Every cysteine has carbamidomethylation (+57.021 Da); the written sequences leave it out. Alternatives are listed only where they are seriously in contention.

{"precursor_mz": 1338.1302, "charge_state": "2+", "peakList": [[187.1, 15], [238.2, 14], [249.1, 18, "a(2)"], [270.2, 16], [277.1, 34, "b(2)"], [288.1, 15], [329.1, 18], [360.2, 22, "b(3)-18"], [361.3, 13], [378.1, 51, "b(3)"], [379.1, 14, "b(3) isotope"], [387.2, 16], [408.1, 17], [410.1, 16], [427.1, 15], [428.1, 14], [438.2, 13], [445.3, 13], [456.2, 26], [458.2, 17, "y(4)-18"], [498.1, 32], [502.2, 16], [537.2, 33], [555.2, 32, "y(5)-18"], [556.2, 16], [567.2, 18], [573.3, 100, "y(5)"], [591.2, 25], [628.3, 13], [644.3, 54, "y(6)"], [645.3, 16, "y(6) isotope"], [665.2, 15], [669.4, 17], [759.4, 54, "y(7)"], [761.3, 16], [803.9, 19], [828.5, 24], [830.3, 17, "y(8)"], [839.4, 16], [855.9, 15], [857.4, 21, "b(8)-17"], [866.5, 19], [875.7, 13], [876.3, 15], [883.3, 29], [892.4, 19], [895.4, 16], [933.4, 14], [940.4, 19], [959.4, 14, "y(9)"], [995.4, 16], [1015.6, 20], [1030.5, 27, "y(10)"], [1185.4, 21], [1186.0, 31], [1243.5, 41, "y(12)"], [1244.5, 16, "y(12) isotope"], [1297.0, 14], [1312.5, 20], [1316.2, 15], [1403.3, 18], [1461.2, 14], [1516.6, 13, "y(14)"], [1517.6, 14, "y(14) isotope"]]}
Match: FETINPATGEVICNVAEADAPDVDK
Confidence: 0.99
Backbone bonds with an ion: 10 of 24
Species: Trichodesmium erythraeum
Residues whose order the peaks leave open: F1-E2, I4-V11, I12-C13, N14-V15, P21-K25

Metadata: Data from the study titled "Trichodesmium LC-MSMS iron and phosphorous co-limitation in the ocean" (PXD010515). Source organism: Trichodesmium erythraeum IMS101. Sample details: strain: IMS101. The protein sample was treated with trypsin for digestion. Acquired on Orbitrap Fusion. The fragment scans are low resolution (about ±0.5 m/z).